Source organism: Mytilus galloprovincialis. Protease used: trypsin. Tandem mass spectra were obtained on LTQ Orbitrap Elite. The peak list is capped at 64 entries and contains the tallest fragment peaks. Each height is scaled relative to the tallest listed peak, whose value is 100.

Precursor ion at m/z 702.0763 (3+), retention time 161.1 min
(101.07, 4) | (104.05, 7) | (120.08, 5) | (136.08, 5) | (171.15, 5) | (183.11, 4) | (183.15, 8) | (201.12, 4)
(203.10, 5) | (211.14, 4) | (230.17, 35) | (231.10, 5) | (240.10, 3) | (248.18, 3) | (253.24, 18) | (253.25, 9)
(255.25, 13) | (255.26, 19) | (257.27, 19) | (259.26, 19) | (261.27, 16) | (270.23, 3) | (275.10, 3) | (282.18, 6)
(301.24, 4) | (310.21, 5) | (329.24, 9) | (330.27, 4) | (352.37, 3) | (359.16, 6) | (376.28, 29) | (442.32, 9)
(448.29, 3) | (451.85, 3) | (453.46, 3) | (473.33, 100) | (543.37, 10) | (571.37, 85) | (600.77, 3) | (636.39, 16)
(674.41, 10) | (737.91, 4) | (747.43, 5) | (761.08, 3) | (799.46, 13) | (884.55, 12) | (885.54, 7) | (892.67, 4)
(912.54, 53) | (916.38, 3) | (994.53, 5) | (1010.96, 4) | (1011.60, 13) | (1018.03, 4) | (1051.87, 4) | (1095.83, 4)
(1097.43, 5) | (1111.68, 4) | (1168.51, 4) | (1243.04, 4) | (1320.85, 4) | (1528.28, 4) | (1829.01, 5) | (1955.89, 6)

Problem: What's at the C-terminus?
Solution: The residue is lysine (K).

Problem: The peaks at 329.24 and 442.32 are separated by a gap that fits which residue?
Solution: A gap of 113.08 fits leucine or isoleucine (L/I), residue mass 113.08.

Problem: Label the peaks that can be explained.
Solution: 376.28: y1, 473.33: y2, 636.39: y3, 329.24: b1, 442.32: b2, 571.37: b3, 799.46: b5, 912.54: b6, 1011.60: b7, 747.43: y4-NH3, 301.24: a1, 543.37: a3, 884.55: a6, 183.11: int(VT-H2O), 183.15: int(PI-CO), 201.12: int(VT), 203.10: int(TE-CO), 211.14: int(PI), 231.10: int(TE), 310.21: int(PIV), 359.16: int(TEQ), 101.07: imm(Q), 104.05: imm(M), 136.08: imm(Y), 230.17: intact tag

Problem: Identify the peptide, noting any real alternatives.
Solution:
1. [+229.1629]-VLEMPIVVTEQYPK[+229.1629] (prob. 0.99)

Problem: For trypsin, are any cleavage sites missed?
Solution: Zero.